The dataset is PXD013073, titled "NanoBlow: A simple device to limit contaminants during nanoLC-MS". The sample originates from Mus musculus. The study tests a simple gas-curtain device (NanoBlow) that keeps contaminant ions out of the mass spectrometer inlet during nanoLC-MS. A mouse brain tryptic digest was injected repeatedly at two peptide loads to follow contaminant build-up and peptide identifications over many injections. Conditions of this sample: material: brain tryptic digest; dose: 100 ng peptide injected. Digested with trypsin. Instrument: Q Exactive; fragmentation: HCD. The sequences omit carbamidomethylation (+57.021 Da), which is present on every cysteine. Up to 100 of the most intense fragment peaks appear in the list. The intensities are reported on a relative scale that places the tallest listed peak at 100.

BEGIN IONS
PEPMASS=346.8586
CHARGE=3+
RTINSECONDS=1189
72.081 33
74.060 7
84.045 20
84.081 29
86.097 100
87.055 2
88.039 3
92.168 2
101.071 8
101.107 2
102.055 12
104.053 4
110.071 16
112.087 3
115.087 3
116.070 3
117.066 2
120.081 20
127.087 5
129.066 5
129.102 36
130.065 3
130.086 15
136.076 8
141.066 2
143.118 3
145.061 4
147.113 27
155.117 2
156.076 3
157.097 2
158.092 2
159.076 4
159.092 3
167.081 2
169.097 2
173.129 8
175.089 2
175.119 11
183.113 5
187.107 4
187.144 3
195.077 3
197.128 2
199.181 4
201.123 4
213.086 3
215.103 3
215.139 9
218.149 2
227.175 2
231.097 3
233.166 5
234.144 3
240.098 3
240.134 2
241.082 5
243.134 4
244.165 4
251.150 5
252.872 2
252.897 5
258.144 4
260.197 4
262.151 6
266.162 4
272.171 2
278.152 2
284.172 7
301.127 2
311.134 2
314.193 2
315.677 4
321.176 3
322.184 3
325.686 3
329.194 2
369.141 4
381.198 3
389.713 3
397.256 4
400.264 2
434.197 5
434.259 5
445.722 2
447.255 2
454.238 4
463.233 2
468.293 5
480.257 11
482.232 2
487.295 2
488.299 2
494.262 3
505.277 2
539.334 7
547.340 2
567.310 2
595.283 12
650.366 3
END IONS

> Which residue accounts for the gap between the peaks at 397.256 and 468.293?
Subtraction gives 71.037, which matches the residue mass of alanine (A) (71.037).

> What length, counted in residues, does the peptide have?
Length: 9 residues.

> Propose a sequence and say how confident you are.
- LEEQAALHK (prob. 99%)

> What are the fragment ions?
* 74.060 = y1++
* 84.045 = imm(E-H2O)
* 84.081 = imm(K-NH3)
* 86.097 = imm(L/I)
* 101.071 = imm(Q)
* 101.107 = imm(K)
* 102.055 = imm(E)
* 110.071 = imm(H)
* 129.102 = y1-H2O
* 130.086 = y1-NH3
* 147.113 = y1
* 215.139 = a2
* 243.134 = b2
* 266.162 = y2-H2O
* 284.172 = y2
* 325.686 = y6-NH3++
* 389.713 = y7-H2O++
* 397.256 = y3
* 454.238 = y8-H2O++
* 468.293 = y4
* 539.334 = y5
* 650.366 = y6-NH3